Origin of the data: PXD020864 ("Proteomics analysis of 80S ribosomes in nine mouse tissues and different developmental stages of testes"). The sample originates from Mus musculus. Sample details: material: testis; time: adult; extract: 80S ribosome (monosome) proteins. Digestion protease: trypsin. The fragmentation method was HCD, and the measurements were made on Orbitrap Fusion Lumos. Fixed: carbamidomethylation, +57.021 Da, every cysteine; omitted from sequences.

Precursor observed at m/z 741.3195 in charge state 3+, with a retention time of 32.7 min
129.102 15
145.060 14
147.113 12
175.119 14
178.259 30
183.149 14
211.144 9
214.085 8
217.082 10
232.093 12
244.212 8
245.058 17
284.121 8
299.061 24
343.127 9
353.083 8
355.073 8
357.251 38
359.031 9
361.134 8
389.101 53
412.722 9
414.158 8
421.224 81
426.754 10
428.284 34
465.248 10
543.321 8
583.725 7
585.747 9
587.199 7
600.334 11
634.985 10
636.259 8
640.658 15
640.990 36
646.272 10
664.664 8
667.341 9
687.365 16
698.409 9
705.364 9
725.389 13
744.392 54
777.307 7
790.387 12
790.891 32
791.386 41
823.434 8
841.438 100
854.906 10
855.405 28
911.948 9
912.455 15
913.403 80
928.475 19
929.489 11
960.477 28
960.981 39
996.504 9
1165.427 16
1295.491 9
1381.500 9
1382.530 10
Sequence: SGSEDEMKDADESPGSGDAPLK
Chance of being right: 99%
Molecular formula: C88H140N24O41S; Calculated mass: 2220.9329 Da; Intensity explained: 40%; Bond coverage: 12 of 21; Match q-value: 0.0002; Organism: Mus musculus; Precursor neutral mass: 2220.937 Da; Residues the ladder does not order: S1-G2, D5-D11, G17-D18, P20-L21
Peaks accounted for:
m/z 129.102: y1-H2O
m/z 145.060: b2
m/z 147.113: y1
m/z 214.085: b3-H2O
m/z 232.093: b3
m/z 284.121: DAP internal
m/z 343.127: b4-H2O
m/z 357.251: y3
m/z 361.134: b4
m/z 414.158: PGSGD internal
m/z 421.224: y9²⁺
m/z 428.284: y4
m/z 587.199: b6-H2O
m/z 600.334: y6
m/z 687.365: y7
m/z 744.392: y8
m/z 823.434: y9-H2O
m/z 841.438: y9
m/z 928.475: y10
m/z 1165.427: b11
m/z 1381.500: b13